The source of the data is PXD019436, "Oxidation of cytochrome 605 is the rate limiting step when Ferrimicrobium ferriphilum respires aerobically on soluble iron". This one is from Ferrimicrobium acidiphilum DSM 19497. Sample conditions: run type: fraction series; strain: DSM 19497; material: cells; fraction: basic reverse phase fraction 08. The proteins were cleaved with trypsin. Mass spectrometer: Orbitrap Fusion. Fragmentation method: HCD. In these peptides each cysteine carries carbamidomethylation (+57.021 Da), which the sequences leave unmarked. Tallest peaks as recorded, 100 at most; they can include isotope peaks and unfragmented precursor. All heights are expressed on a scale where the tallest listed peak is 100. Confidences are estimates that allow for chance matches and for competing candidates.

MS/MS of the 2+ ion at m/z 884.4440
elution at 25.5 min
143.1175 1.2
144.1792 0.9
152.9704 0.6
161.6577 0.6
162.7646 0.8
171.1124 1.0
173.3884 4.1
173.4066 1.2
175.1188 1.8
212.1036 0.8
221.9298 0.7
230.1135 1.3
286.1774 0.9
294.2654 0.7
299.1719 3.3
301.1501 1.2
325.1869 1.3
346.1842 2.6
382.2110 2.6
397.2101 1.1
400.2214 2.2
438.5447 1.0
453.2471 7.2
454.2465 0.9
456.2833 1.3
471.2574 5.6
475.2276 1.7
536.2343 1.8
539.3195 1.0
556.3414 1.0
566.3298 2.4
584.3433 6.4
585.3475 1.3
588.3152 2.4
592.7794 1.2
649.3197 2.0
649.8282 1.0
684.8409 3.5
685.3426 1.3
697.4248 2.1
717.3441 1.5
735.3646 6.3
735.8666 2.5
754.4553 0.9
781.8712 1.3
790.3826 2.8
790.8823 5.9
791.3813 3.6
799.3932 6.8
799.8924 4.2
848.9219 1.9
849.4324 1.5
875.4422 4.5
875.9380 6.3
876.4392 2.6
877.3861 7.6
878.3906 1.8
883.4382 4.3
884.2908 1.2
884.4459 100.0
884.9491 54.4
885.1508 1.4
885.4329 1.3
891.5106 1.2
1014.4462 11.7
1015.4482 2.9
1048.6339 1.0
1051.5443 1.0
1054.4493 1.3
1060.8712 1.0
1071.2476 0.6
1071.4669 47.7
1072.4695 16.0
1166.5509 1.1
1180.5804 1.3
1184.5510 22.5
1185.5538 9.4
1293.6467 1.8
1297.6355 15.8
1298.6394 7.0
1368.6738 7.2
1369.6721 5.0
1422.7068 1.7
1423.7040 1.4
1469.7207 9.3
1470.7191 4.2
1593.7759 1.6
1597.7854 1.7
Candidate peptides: {"AVQTALIGHCELQ[Deamidated]GNR": "almost certain"}
Chemical formula: C73H122N24O25S; Monoisotopic mass: 1766.8734 Da; Mass error: +0.0 ppm; Intensity explained: 93%; Bond coverage: 14 of 15; Organism: Ferrimicrobium acidiphilum; Residues whose order the peaks leave open: G14-N15
Assigned peaks:
| m/z | ion |
|---|---|
| 884.45 | precursor++ |
| 884.95 | precursor++ M+1 |
| 1071.47 | y9 |
| 1184.55 | y10 |
| 1072.47 | y9 M+1 |
| 1297.64 | y11 |
| 1014.45 | y8 |
| 1185.55 | y10 M+1 |
| 1469.72 | y13 |
| 877.39 | y7 |
| 1368.67 | y12 |
| 453.25 | b5-H2O |
| 1298.64 | y11 M+1 |
| 799.39 | y14++ |
| 584.34 | b6 |
| 735.36 | y13++ |
| 875.94 | precursor-NH3++ |
| 790.88 | y14-NH3++ |
| 471.26 | b5 |
| 1369.67 | y12 M+1 |
| 875.44 | precursor-H2O++ |
| 1470.72 | y13 M+1 |
| 799.89 | y14++ M+1 |
| 791.38 | y14-NH3++ M+1 |
| 684.84 | y12++ |
| 299.17 | b3 |
| 1015.45 | y8 M+1 |
| 790.38 | y14-H2O++ |
| 876.44 | precursor-NH3++ M+1 |
| 382.21 | b4-H2O |
| 346.18 | y3 |
| 735.87 | y13++ M+1 |
| 566.33 | b6-H2O |
| 588.32 | y5 |
| 400.22 | b4 |
| 697.42 | b7 |
| 649.32 | y11++ |
| 848.92 | y15++ |
| 175.12 | y1 |
| 878.39 | y7 M+1 |
| 536.23 | y9++ |
| 1597.79 | y14 |
| 475.23 | y4 |
| 1422.71 | b13 |
| 1593.78 | b15 |
| 1423.70 | b13 M+1 |
| 685.34 | y12++ M+1 |
| 585.35 | b6 M+1 |
| 1180.58 | b11 |
| 230.11 | internal-QT |
| 1054.45 | y9-NH3 |
| 143.12 | a2 |
| 592.78 | y10++ |
| 891.51 | b9 |
| 301.15 | internal-QTA |
| 1166.55 | y10-H2O |
| 1051.54 | b10 |
| 171.11 | b2 |
| 454.25 | b5-H2O M+1 |
| 286.18 | internal-TAL |
| 754.46 | b8 |
| 212.10 | internal-QT-H2O |